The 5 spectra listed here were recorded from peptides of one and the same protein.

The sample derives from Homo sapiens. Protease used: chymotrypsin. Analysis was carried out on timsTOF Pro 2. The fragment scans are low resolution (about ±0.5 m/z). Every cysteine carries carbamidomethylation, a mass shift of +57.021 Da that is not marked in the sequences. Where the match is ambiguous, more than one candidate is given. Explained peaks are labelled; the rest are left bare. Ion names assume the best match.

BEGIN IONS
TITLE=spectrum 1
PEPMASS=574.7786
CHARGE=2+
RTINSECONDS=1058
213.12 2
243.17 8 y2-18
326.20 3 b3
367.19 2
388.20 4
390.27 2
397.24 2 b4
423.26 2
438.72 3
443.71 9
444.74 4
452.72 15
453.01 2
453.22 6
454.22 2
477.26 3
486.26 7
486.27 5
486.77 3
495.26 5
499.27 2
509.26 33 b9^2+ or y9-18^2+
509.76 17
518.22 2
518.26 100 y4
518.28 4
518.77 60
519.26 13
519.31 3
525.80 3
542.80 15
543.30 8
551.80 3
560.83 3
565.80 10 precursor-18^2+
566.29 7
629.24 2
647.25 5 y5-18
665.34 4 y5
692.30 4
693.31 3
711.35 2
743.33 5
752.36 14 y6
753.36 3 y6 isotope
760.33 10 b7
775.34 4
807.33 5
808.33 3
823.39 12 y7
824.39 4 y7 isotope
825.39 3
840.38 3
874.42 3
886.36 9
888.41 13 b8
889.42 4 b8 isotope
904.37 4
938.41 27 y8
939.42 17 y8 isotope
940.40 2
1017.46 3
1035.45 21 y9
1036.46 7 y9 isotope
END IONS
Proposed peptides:
* LPDASM(+15.99)EKEL (0.99)

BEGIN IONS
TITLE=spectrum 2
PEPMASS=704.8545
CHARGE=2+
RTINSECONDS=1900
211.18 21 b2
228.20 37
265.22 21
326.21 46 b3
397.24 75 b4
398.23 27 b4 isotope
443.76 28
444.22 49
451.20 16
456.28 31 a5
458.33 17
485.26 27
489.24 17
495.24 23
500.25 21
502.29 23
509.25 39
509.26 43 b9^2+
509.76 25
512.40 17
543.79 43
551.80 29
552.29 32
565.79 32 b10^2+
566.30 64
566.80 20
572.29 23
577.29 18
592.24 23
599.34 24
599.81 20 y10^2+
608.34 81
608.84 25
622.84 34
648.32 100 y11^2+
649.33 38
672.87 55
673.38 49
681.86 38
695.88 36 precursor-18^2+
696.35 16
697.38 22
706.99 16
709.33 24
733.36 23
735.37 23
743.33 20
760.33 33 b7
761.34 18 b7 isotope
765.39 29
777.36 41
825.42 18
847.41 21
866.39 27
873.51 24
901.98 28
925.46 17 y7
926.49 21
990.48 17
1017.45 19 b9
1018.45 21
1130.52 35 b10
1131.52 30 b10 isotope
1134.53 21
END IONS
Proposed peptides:
* LPDASM(+15.99)EKELIF (0.99)

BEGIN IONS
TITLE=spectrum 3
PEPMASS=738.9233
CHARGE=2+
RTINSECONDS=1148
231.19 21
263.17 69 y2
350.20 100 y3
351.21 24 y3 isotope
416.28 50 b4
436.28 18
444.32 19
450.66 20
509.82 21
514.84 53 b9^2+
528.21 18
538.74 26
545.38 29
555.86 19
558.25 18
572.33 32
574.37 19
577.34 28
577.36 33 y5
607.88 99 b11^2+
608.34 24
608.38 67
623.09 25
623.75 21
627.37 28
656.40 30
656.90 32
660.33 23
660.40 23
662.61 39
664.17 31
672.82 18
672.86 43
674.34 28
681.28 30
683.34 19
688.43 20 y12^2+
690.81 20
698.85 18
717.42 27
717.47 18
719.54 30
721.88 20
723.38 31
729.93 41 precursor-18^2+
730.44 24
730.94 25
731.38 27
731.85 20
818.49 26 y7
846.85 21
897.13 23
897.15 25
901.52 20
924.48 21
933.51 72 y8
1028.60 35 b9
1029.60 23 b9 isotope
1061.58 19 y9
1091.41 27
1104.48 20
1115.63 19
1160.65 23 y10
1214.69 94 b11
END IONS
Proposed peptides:
* TSKVKDQLKVSPF (0.99)

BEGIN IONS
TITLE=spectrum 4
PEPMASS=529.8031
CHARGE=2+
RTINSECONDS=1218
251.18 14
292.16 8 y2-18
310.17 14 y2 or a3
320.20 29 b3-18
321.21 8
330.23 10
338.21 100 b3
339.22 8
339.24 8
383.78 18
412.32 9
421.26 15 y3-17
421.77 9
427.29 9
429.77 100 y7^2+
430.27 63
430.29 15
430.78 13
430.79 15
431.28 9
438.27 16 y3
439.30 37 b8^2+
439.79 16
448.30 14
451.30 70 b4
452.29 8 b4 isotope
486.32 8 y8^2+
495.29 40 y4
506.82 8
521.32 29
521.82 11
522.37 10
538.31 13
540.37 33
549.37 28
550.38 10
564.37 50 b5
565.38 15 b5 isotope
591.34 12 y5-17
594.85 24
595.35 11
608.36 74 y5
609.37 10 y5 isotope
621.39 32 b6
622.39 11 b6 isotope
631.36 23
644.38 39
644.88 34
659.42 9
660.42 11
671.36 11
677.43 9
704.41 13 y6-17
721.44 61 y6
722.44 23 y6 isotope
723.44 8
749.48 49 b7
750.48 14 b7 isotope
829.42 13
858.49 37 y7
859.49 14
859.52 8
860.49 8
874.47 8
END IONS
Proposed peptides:
* SIHLLGKQY (0.99)

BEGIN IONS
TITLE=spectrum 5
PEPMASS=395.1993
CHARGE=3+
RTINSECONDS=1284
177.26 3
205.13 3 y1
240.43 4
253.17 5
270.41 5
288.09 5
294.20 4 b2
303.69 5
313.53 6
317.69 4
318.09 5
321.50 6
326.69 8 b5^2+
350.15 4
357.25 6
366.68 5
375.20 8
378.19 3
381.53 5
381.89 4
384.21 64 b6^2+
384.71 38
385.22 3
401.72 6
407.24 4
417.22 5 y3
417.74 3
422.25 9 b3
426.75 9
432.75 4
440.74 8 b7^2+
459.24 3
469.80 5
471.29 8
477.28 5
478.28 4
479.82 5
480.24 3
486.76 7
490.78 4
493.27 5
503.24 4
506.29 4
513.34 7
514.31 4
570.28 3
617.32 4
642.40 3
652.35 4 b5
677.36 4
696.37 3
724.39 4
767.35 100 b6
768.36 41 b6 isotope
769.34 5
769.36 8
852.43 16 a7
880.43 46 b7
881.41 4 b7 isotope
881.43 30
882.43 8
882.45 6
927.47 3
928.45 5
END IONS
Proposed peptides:
* RHQTEDLVW (0.99)

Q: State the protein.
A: Interphotoreceptor matrix proteoglycan 2 (IMPG2, Q9BZV3).

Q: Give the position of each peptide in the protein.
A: SIHLLGKQY (246-254), RHQTEDLVW (390-398), TSKVKDQLKVSPF (573-585), LPDASMEKEL (586-595), LPDASMEKELIF (586-597).

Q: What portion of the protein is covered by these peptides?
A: 43 of 1241 residues covered (3%).